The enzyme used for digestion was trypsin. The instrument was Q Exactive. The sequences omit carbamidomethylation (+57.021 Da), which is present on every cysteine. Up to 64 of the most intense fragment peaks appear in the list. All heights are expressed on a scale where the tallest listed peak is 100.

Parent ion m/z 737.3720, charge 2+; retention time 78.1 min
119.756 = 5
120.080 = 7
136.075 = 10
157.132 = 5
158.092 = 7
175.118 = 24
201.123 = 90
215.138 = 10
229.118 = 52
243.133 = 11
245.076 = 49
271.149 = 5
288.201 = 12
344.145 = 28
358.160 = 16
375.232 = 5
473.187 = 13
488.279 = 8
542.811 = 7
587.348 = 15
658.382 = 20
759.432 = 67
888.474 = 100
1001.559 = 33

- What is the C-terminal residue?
  R = arginine.

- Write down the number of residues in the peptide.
  Its length is 13 residues.

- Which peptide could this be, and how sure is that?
  DLDELETAVEALR
Reliability: very strong, 99%
Other possibilities: none in contention

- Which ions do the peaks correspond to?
  158.092 is y1-NH3, 175.118 is y1, 201.123 is a2, 215.138 is EL-CO internal, 229.118 is b2, 243.133 is EL internal, 245.076 is DE internal, 288.201 is y2, 344.145 is b3, 358.160 is LDE internal, 473.187 is b4, 488.279 is y4, 587.348 is y5, 658.382 is y6, 759.432 is y7, 888.474 is y8, 1001.559 is y9

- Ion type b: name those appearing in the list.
  b2, b3 and b4.

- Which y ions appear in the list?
  y1, y2, y4, y5, y6, y7, y8 and y9.

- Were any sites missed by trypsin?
  Missed sites: 0.